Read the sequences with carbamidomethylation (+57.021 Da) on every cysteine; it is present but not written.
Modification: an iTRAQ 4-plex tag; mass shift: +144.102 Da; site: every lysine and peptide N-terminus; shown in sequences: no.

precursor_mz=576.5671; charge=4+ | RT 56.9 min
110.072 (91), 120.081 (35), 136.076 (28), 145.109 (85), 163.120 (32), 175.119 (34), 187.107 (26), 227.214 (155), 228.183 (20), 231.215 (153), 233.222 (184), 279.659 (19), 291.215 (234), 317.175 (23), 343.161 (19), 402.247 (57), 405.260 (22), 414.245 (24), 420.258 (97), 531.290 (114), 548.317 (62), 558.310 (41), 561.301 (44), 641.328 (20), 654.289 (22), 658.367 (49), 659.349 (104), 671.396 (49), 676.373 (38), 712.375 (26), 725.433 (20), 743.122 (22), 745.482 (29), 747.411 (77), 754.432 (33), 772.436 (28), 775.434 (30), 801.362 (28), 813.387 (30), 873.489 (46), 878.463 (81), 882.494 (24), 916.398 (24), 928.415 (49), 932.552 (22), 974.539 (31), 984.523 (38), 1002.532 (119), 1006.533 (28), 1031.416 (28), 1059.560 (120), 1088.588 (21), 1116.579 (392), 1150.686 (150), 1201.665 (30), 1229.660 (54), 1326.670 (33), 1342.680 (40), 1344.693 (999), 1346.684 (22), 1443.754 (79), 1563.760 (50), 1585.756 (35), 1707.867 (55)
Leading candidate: RQEITTEGGLDVLAQQEK
Estimated confidence: 99%
Elemental formula: C92[13C]6H167N27[15N]2O34
Theoretical neutral mass: 2302.2372 Da
Share of listed intensity explained: 66%
Backbone bonds with an ion: 15 of 17
Measured neutral mass: 2302.239 Da
Peaks accounted for: intact tag = 145.109, b3^2+ = 279.659, y1 = 291.215, GGLD internal = 343.161, y2-H2O = 402.247, y2 = 420.258, y3-NH3 = 531.290, y3 = 548.317, b3 = 558.310, y4-H2O = 658.367, y4-NH3 = 659.349, b4 = 671.396, y4 = 676.373, y5 = 747.411, b5-H2O = 754.432, b5 = 772.436, b6 = 873.489, b15^2+ = 878.463, a7 = 974.539, b7-H2O = 984.523, b7 = 1002.532, b8 = 1059.560, a9 = 1088.588, b9 = 1116.579, a10 = 1201.665, b10 = 1229.660, b11-H2O = 1326.670, b11 = 1344.693, b12 = 1443.754

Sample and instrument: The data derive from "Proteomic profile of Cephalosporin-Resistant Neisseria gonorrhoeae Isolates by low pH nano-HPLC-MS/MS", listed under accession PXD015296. Taxonomy: Neisseria gonorrhoeae. Cells grown 20 h on GC agar, lysed in urea/SDS with sonication, reduced, alkylated, acetone-precipitated, trypsin-digested, iTRAQ 4plex labelled and pooled; high-pH RP fractionation into 12 fractions; nano-LC C18 on Q Exactive. The sample: material: cells; medium: GC agar; time: 20 h growth; extract: whole-cell lysate, tryptic peptides; itraq channels: reference strain ATCC 49226 (114) and three cephalosporin-resistant clinical isolates (115, 116, 117). The peptides come from proteins digested with trypsin. Spectrometer: Q Exactive.